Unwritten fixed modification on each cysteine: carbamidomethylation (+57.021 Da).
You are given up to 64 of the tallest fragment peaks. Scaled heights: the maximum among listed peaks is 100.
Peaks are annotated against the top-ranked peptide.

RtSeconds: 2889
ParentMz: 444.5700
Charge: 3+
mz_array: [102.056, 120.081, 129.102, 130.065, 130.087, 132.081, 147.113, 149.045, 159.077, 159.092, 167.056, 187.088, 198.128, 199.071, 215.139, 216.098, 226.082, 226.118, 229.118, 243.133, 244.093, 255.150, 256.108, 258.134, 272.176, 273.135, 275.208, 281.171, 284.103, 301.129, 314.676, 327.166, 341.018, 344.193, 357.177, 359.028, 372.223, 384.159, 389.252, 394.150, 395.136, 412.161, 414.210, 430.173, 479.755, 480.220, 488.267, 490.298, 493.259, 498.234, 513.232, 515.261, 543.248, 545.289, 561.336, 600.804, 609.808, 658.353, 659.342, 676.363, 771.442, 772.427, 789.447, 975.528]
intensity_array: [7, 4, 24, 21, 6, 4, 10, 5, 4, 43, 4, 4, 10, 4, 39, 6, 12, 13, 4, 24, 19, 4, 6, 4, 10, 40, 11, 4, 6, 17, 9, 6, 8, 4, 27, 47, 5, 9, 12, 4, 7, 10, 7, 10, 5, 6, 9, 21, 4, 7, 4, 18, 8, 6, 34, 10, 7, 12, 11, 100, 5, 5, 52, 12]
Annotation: [(102.06, "imm E"), (129.10, "y1-H2O"), (130.09, "y1-NH3"), (147.11, "y1"), (159.09, "imm W"), (215.14, "a2"), (216.10, "TN internal"), (226.08, "EN-H2O internal"), (229.12, "ID internal"), (243.13, "b2"), (244.09, "EN internal"), (273.14, "NW-CO internal"), (275.21, "y2"), (281.17, "y5++"), (301.13, "NW internal"), (344.19, "TNK internal"), (357.18, "b3"), (372.22, "y3-NH3"), (389.25, "y3"), (412.16, "ENW-H2O internal"), (430.17, "ENW internal"), (479.76, "y8-NH3++"), (488.27, "y8++"), (490.30, "y4"), (545.29, "y9++"), (561.34, "y5"), (600.80, "y10-H2O++"), (609.81, "y10++"), (658.35, "y6-H2O"), (659.34, "y6-NH3"), (676.36, "y6"), (771.44, "y7-H2O"), (772.43, "y7-NH3"), (789.45, "y7"), (975.53, "y8")]
Interpretation: IENWIDATNKK
Conf.: 0.99
Modifications: none
Molecular formula: C59H94N16O19
Mass error: +0.0 ppm
Share of listed intensity explained: 72%
Bond coverage: 10 of 10
From protein: Alpha amylase, catalytic domain protein (PBR_0328, D8DXX9)
Residues: 244-254
Neutral mass: 1330.688 Da
Order not fixed by the main ion series: none

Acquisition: Material from Segatella baroniae B14 was analysed. The sample: strain: B14; material: cells; medium: M2-B. Digestion: trypsin. Acquisition details: instrument Q Exactive HF, fragmentation HCD.